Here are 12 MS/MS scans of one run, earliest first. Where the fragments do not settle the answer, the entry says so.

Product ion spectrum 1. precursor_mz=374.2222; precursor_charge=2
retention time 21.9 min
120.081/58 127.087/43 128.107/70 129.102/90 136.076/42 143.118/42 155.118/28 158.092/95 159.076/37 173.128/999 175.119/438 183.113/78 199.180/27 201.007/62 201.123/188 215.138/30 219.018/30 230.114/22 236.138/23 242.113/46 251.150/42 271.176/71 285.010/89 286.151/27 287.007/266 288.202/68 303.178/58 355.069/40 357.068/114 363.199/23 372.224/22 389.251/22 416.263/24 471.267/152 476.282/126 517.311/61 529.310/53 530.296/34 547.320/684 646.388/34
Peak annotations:
ion	m/z
y1+	175.119
y2+	288.202
y3+	389.251
y4+	476.282
y5+	547.320
y6+	646.388
b2+	201.123
y1-NH3+	158.092
y2-NH3+	271.176
y3-NH3+	372.224
y5-H2O+	529.310
y5-NH3+	530.296
b2-H2O+	183.113
a2+	173.128
internal AS	159.076
internal TL	215.138
Peptide: TVASTLR
Posterior probability: 0.98
Modifications: none | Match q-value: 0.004 | Measured neutral mass: 746.430 Da | Residues whose order the peaks leave open: none

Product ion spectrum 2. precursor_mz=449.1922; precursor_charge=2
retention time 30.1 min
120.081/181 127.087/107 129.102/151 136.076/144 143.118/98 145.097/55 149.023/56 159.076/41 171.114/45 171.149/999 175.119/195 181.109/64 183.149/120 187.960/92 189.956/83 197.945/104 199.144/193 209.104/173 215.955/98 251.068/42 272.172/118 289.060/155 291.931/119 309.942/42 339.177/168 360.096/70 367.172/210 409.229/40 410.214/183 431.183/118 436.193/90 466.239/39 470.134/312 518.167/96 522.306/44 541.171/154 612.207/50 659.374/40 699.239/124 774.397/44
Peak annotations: no assignments
Peptide: no confident match
Measured neutral mass: 896.370 Da

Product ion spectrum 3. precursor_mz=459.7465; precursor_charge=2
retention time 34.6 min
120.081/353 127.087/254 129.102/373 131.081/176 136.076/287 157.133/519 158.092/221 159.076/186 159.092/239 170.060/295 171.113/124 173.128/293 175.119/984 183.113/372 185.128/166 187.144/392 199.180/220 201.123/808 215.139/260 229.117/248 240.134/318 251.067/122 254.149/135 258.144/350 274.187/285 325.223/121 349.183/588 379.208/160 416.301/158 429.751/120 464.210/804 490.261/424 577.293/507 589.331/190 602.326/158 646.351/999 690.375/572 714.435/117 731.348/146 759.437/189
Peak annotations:
ion	m/z
y1+	175.119
y3+	349.183
y4+	464.210
y5+	577.293
y6+	690.375
b2+	229.117
y1-NH3+	158.092
a2+	201.123
Peptide: EVLIDSSR
Posterior probability: 0.85
Modifications: none | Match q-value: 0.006 | Measured neutral mass: 917.478 Da | Residues whose order the peaks leave open: E1-V2
Probably mixed in: ASLGVSEVR [z=2] - b2+ 159.076, y2+ 274.187, y4+ 490.261, y5+ 589.331, y6+ 646.351, y7+ 759.437

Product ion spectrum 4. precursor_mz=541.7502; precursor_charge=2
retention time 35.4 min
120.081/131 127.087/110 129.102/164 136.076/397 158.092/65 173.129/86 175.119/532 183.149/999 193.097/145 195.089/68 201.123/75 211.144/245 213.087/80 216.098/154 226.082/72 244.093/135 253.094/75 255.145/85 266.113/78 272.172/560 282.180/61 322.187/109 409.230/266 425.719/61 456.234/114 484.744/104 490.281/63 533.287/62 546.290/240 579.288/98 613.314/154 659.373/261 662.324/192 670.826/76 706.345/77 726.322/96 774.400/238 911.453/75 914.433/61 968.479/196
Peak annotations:
ion	m/z
y1+	175.119
y2+	322.187
y4+	579.288
y5+	726.322
b2+	244.093
y1-NH3+	158.092
y5-CH4SO+	662.324
b2-H2O+	226.082
a2+	216.098
imm(F)	120.081
Peptide: NEIM[Oxidation]QEFR
Posterior probability: 0.90
Modifications: oxidation on M4 | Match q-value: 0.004 | Measured neutral mass: 1081.486 Da | Residues whose order the peaks leave open: N1-E2, Q5-E6

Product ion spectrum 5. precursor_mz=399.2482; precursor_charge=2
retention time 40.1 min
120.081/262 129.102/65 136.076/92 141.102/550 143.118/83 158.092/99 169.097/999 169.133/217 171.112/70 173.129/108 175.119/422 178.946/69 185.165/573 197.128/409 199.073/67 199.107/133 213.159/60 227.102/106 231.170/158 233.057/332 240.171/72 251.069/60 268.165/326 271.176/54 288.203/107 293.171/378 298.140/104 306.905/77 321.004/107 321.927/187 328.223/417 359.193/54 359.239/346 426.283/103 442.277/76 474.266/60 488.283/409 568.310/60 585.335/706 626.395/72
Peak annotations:
ion	m/z
y1+	175.119
y2+	288.203
y3+	359.239
y4+	488.283
y5+	585.335
y5++	293.171
b2+	213.159
y1-NH3+	158.092
y2-NH3+	271.176
y5-NH3+	568.310
a2+	185.165
internal PEA	298.140
Peptide: VIPEALR
Posterior probability: 0.95
Modifications: none | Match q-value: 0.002 | Measured neutral mass: 796.482 Da | Residues whose order the peaks leave open: V1-I2

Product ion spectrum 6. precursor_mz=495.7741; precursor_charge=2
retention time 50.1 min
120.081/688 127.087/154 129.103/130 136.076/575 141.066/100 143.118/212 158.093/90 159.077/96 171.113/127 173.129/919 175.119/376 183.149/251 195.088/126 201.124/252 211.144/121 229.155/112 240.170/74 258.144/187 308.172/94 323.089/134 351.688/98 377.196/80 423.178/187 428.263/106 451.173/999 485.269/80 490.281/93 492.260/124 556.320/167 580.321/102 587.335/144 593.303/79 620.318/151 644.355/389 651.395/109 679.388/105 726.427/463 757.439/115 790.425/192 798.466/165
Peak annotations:
ion	m/z
y1+	175.119
y4+	492.260
y5+	620.318
y7+	790.425
b2+	201.124
b3+	258.144
y1-NH3+	158.093
y4-CH4SO+	428.263
y5-CH4SO+	556.320
y7-CH4SO+	726.427
a2+	173.129
Peptide: SLGLQLM[Oxidation]GR
Posterior probability: 0.80
Measured neutral mass: 989.534 Da

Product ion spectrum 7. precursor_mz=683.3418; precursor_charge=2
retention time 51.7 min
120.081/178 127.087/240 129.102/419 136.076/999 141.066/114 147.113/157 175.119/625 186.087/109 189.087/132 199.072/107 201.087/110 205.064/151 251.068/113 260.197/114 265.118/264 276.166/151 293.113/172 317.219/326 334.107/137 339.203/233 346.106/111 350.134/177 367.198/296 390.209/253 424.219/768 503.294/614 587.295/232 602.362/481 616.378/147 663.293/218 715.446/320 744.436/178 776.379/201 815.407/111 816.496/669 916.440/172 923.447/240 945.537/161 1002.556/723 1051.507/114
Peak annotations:
ion	m/z
y1+	175.119
y2+	276.166
y3+	390.209
y4+	503.294
y5+	602.362
y6+	715.446
y7+	816.496
y8+	945.537
y9+	1002.556
b2-H2O+	199.072
b3-H2O+	346.106
a2+	189.087
internal M[Oxidation]GE	334.107
Peptide: DTM[Oxidation]GETLVLNTR
Posterior probability: 0.90
Modifications: oxidation on M3 | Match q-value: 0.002 | Measured neutral mass: 1364.669 Da | Residues whose order the peaks leave open: D1-M3
Probably mixed in: GGAEQFIEETER [z=2] - b3+ 186.087, y5+ 663.293, y6+ 776.379, y7+ 923.447, y8+ 1051.507

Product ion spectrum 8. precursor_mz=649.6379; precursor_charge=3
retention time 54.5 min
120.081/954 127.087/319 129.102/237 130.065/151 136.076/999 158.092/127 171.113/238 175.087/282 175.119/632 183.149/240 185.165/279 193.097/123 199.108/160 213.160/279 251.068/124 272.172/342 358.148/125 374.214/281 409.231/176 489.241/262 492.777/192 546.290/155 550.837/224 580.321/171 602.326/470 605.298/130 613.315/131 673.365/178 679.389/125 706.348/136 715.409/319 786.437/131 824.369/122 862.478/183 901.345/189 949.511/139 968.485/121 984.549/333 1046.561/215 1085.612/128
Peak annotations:
ion	m/z
y1+	175.119
y3+	374.214
y4+	489.241
y5+	602.326
y6+	715.409
y7+	862.478
y8+	949.511
y9+	1046.561
b3+	358.148
b8+	901.345
y1-NH3+	158.092
a2+	193.097
imm(F)	120.081
imm(Y)	136.076
Peptide: GYHGENQDPSFLLDQAR
Posterior probability: 0.99
Modifications: none | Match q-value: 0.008 | Measured neutral mass: 1945.892 Da | Residues whose order the peaks leave open: G1-H3, G4-D8, Q15-A16

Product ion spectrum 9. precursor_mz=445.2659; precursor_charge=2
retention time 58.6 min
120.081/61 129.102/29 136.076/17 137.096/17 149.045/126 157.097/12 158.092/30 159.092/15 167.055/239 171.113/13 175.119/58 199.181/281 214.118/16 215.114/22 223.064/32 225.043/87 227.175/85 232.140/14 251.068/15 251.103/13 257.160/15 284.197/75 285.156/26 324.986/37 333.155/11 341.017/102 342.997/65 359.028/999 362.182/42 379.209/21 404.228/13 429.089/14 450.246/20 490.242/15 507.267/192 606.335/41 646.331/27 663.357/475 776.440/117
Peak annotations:
ion	m/z
y1+	175.119
y2+	232.140
y3+	379.209
y4+	450.246
y5+	507.267
y6+	606.335
y7+	663.357
y8+	776.440
b2+	227.175
b3+	284.197
y1-NH3+	158.092
y2-NH3+	215.114
y3-NH3+	362.182
y5-NH3+	490.242
y7-NH3+	646.331
a2+	199.181
internal GV-CO	129.102
internal GV	157.097
internal LG	171.113
internal GVG	214.118
internal GVGA	285.156
internal GAFG	333.155
imm(F)	120.081
Peptide: ILGVGAFGR
Posterior probability: 0.99
Modifications: none | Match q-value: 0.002 | Measured neutral mass: 888.517 Da | Residues whose order the peaks leave open: none

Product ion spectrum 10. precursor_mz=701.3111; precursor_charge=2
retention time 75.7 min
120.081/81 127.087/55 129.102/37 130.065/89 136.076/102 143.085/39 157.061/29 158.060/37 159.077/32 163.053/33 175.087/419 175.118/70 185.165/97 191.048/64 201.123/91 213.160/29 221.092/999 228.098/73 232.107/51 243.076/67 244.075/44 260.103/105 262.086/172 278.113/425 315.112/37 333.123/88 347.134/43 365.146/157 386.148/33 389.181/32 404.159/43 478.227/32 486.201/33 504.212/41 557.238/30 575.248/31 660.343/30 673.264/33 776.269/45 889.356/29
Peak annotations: no assignments
Peptide: unidentified
Measured neutral mass: 1400.608 Da

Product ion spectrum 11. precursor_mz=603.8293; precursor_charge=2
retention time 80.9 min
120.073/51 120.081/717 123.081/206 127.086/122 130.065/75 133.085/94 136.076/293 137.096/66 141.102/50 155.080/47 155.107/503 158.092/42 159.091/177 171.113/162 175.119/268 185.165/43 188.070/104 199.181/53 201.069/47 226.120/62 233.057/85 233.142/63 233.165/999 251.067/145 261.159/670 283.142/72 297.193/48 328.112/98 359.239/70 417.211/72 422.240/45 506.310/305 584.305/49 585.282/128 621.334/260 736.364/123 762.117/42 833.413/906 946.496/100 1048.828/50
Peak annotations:
ion	m/z
y1+	175.119
y3+	359.239
y4+	506.310
y5+	621.334
y6+	736.364
y7+	833.413
y7++	417.211
y8+	946.496
b2+	261.159
y1-NH3+	158.092
a2+	233.165
internal PDD	328.112
imm(F)	120.081
Peptide: FLIPDDFALR
Posterior probability: 0.99
Modifications: none | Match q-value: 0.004 | Measured neutral mass: 1205.644 Da | Residues whose order the peaks leave open: F1-L2, A8-L9

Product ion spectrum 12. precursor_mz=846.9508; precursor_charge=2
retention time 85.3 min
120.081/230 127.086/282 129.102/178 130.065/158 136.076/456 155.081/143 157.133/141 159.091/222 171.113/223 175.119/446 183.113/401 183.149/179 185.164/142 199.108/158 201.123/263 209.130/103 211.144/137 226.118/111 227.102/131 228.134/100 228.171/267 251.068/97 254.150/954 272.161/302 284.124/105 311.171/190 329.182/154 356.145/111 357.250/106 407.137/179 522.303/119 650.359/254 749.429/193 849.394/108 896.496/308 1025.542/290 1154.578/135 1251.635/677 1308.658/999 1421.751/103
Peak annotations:
ion	m/z
y1+	175.119
y4+	522.303
y5+	650.359
y6+	749.429
y7+	896.496
y8+	1025.542
y9+	1154.578
y10+	1251.635
y11+	1308.658
y12+	1421.751
b2+	201.123
b3+	272.161
b2-H2O+	183.113
b3-H2O+	254.150
internal GP-CO	127.086
internal GP	155.081
internal IG	171.113
internal PE-CO	199.108
internal PE	227.102
internal VQ	228.134
internal GPE	284.124
internal VQT-H2O	311.171
internal VQT	329.182
internal PEE	356.145
imm(F)	120.081
Peptide: LSAIGPEEFVQTFVR
Posterior probability: 0.99
Modifications: none | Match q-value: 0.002 | Measured neutral mass: 1691.887 Da | Residues whose order the peaks leave open: L1-S2, T12-V14

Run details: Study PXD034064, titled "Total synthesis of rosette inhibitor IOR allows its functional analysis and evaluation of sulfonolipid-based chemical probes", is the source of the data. Photoaffinity probe (7.5 µM) labelling with UV crosslinking, then click chemistry to biotin-TAMRA. Streptavidin enrichment with on-bead trypsin/Lys-C digestion, or in-gel digestion. Nano-LC on a 50 cm C18 column, DDA on Q Exactive Plus/HF. Digestion of the proteins employed trypsin.